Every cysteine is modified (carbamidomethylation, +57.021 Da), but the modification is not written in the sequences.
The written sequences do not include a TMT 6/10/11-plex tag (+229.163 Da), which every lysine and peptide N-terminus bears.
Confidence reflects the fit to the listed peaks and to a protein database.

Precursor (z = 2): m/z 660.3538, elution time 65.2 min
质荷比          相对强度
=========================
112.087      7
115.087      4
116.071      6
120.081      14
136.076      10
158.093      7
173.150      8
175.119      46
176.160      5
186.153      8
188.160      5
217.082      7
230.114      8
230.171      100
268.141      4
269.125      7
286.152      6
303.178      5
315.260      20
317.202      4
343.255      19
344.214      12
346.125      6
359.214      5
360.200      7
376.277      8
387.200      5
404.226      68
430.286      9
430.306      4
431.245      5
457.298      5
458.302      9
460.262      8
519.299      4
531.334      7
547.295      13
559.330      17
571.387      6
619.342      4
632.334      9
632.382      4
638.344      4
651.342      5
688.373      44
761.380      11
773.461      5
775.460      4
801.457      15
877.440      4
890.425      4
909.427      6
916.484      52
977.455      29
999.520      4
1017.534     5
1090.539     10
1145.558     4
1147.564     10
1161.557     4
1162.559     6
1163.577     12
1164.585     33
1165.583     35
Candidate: ISEELDTQR, probability 0.99
Formula: C52[13C]4H95N14[15N]O21; Share of listed intensity explained: 63%; Cleavages seen: 8 of 8; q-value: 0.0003; Protein match: Protein PXR1 (PXR1, P53335); Location: 105-113
Fragment ions:
175.12  y1
303.18  y2
404.23  y3
632.33  y5
761.38  y6
890.43  y7
977.46  y8
343.26  b1
430.29  b2
559.33  b3
688.37  b4
801.46  b5
916.48  b6
1017.53  b7
158.09  y1-NH3
286.15  y2-NH3
387.20  y3-NH3
999.52  b7-H2O
315.26  a1
531.33  a3
773.46  a5
217.08  internal SE
230.11  internal TQ
346.13  internal SEE
112.09  R-NH3 immonium
230.17  tag ion

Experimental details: The sample comes from Saccharomyces cerevisiae. Nuclei isolated with a kit, bead-beaten in urea buffer, reduced, alkylated, methanol/chloroform precipitated, trypsin digested, C18 desalted, TMT labelled and pooled; nano C18 LC, 2 h gradient, Q Exactive HF-X, HCD MS2. Protein cleavage by trypsin.